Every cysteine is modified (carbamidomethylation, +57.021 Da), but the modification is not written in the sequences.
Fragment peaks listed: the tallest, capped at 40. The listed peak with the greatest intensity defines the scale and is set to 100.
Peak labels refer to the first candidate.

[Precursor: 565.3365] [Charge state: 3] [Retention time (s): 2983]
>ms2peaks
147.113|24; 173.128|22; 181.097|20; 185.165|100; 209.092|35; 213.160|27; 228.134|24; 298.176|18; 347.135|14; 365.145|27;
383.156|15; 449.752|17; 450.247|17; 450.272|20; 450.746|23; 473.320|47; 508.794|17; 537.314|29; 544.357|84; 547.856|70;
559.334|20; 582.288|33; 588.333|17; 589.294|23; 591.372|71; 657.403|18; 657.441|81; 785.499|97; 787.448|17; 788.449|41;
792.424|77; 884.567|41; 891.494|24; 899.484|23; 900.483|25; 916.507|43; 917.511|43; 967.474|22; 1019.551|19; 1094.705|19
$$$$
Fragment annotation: y1 +K at 147.113, y4 +GIR at 473.320, y5 +A at 544.357, y6 +L at 657.441, y7 +Q at 785.499, y8 +V at 884.567, y10 +PL at 1094.705, y10^2+ at 547.856, y11^2+ +S at 591.372, b2-NH3 at 209.092, b4-NH3 at 383.156, b6-H2O at 582.288, b8-H2O at 792.424, b9-H2O at 891.494, b10-H2O at 1019.551, parent-H2O^3+ at 559.334, int LV-CO at 185.165, int LV at 213.160, int VQ at 228.134, int LSP at 298.176
Interpretation: QPSSLSPLVQLAGIRK
Confidence in the match: 0.99
Mods: none
Elemental formula: C75H132N22O22
Monoisotopic mass: 1692.9887 Da
Precursor error: -0.6 ppm
Matched intensity: 66%
Cleavages seen: 8 of 15
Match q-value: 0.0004
Organism: Escherichia coli
Measured neutral mass: 1692.988 Da
Order not fixed by the main ion series: Q1-L5, P7-L8, G13-R15

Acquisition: Origin (species): Escherichia coli. Sample details: run type: fraction series; strain: K12; material: affinity pull-down eluate from cell lysate; genotype: SPA-tagged yacL; treatment: anti-FLAG pull-down, bait YacL; extract: sulfo-SDA crosslinked tryptic peptides, peptide size exclusion fraction; fraction: SEC fraction 09. The proteins were cleaved with trypsin. The data come from Orbitrap Fusion Lumos.